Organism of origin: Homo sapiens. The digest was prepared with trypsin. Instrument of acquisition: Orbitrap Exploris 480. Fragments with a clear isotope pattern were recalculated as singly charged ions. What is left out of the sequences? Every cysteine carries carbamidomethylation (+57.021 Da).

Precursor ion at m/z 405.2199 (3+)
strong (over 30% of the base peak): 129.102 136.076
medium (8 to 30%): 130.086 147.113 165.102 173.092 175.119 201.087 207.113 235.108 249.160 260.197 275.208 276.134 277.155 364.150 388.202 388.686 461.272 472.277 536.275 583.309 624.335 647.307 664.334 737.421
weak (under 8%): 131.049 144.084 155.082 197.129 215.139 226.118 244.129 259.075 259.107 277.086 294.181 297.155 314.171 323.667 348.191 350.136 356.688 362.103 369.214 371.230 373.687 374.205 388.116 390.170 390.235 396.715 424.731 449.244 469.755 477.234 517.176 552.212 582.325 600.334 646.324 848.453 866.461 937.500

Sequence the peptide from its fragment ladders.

For precursor m/z 405.2199 and charge 3+: neutral mass 1212.638 Da.

With water plus a proton (19.018) as the starting point, the y ladder from the C-terminus reads:
y1 147.113: +128.095 = K
y2 275.208: +128.095 = K
y3 390.235: +115.027 = D
y4 461.272: +71.037 = A
y5 624.335: +163.063 = Y
y6 737.421: +113.086 = L/I
y7 866.461: +129.040 = E
y8 937.500: +71.039 = A
From the final y ion to the full peptide (MH+): 276.15 = perhaps L/I + Y (order unknown)

b ladder, read from the N-terminal end, beginning with a proton (1.007):
b2 277.155: +276.148 = perhaps L/I + Y (order unknown)
b3 348.191: +71.036 = A
b4 477.234: +129.043 = E

What the steps support is <gap 276.148>AELYADKK; they leave the rest open. L is written for L/I.

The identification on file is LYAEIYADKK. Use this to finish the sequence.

276.148 = LY (calculated 276.147)
Calculated mass 1212.639 Da; observed 1212.638 Da.

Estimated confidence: 99%
Peak labels: y(1)-H2O+ = 129.102 | y(1)-NH3+ = 130.086 | Imm-Y = 136.076 | y(1)+ = 147.113 | internal-AE-CO = 173.092 | internal-AE = 201.087 | internal-YA-CO = 207.113 | internal-YA = 235.108 | internal-DK = 244.129 | a(2)+ = 249.160 | y(2)+ = 275.208 | b(2)+ = 277.155 | internal-AEI = 314.171 | b(3)+ = 348.191 | internal-YAD = 350.136 | internal-YAE = 364.150 | y(6)++ = 369.214 | y(3)+ = 390.235 | y(7)-H2O++ = 424.731 | y(4)+ = 461.272 | b(4)+ = 477.234 | y(5)+ = 624.335 | y(6)+ = 737.421 | y(7)-H2O+ = 848.453 | y(7)+ = 866.461 | y(8)+ = 937.500